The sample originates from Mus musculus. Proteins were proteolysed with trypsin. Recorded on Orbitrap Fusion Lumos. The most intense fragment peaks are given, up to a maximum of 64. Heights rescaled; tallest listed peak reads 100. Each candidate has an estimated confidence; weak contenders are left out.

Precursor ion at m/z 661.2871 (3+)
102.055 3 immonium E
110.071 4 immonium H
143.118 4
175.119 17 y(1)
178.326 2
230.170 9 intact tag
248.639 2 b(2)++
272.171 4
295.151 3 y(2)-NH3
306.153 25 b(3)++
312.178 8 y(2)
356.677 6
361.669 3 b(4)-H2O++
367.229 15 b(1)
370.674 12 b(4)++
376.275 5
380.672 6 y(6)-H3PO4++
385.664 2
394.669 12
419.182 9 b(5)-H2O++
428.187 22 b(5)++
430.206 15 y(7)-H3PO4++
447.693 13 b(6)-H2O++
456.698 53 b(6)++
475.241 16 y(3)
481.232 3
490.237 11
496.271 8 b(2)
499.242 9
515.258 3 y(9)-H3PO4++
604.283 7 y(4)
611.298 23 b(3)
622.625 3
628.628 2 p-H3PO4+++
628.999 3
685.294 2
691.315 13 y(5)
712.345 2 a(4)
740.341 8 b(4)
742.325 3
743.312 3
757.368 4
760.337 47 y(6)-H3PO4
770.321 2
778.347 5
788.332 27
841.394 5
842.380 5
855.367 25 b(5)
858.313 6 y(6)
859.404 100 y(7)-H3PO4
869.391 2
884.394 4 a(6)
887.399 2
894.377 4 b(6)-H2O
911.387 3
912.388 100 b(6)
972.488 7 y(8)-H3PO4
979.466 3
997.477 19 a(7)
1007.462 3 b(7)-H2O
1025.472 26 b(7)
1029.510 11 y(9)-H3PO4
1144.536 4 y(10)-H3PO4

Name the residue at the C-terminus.
Arginine, symbol R.

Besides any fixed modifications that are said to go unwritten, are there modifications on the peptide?
The answer is yes: a TMT 6/10/11-plex tag on the N-terminus and phosphorylation on S9.

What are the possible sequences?
(tmt)-HEDEDGIVS(ph)SEYHR
Reliability: probable